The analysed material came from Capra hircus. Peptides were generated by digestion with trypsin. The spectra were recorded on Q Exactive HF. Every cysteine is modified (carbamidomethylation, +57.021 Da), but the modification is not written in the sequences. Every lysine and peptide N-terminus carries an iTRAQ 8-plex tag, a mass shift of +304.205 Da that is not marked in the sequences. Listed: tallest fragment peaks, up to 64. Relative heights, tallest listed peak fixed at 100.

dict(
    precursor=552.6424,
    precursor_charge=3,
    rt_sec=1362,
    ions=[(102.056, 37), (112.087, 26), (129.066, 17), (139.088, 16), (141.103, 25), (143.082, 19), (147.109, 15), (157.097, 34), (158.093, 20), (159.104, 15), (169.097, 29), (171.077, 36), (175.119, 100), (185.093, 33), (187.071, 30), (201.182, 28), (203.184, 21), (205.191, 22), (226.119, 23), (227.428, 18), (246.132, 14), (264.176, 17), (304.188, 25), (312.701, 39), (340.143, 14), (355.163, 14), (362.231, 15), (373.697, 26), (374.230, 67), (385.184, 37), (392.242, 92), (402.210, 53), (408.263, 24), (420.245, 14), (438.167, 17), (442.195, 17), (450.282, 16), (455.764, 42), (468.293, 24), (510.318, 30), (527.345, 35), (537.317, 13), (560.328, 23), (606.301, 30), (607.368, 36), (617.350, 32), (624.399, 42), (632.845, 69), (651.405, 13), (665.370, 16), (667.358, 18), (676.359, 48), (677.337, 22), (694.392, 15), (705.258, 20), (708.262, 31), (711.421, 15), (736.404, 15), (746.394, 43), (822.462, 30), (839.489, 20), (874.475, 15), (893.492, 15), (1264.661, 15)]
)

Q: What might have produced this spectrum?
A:
1) SPAGEAGASPPVRR: confident, 99%

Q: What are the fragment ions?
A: 175.12 [y1], 527.35 [y4], 264.18 [y4²⁺], 624.40 [y5], 312.70 [y5²⁺], 711.42 [y6], 839.49 [y8], 420.25 [y8²⁺], 455.76 [y9²⁺], 1264.66 [y13], 632.85 [y13²⁺], 392.24 [b1], 560.33 [b3], 617.35 [b4], 746.39 [b5], 158.09 [y1-NH3], 510.32 [y4-NH3], 607.37 [y5-NH3], 304.19 [y5-NH3²⁺], 694.39 [y6-NH3], 822.46 [y8-NH3], 893.49 [y9-NH3], 129.07 [AG internal], 141.10 [PA-CO internal], 157.10 [SP-CO internal], 169.10 [PA internal], 185.09 [SP internal], 187.07 [GE internal], 226.12 [PAG internal], 355.16 [PAGE internal], 450.28 [PPVR internal], 102.06 [imm(E)], 112.09 [imm(R-NH3)]

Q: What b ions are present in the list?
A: b1, b3, b4 and b5.